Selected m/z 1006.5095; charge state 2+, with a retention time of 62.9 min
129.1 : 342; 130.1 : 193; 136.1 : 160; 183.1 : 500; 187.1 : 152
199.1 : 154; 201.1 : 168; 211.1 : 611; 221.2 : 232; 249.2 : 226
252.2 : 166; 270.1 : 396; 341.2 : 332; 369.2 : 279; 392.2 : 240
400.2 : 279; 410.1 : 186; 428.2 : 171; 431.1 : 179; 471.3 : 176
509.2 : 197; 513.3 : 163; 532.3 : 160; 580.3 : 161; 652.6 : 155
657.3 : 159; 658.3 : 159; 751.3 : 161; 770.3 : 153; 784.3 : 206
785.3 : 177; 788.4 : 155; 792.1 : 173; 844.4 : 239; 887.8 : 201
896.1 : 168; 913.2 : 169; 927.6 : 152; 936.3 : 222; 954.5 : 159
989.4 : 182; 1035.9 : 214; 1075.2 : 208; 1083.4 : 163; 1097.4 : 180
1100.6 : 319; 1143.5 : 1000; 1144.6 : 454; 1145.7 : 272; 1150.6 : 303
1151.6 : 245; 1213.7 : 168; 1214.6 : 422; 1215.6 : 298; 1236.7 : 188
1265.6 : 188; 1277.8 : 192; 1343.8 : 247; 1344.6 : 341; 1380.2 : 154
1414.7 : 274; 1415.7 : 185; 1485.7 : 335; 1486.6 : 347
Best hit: SAPTAVAAEAPFDAAELPQR
Conf.: almost certain
Next best: none close
Mods: none | Precursor error: +1.7 ppm | Cleavages seen: 10 of 19 | Observed mass: 2011.004 Da | Order not shown by the fragments: S1-A2, P3-A5, P11-D13, A14-E16, P18-R20
Annotation:
y3	400.2
b5-H2O	410.1
b5	428.2
b6-H2O	509.2
y4	513.3
b7-H2O	580.3
y7	784.3
y18 2+	927.6
y10	1143.5
y10 iso1	1144.6
y11	1214.6
y11 iso1	1215.6
y12	1343.8
y13	1414.7
y13 iso1	1415.7
y14	1485.7
y14 iso1	1486.6

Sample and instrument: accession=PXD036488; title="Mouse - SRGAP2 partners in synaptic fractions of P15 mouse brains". Species: Mus musculus. Cleaved with trypsin. MS instrument: Orbitrap Fusion | fragmentation: HCD. Fragments were measured at unit resolution, so match them within 0.5 m/z.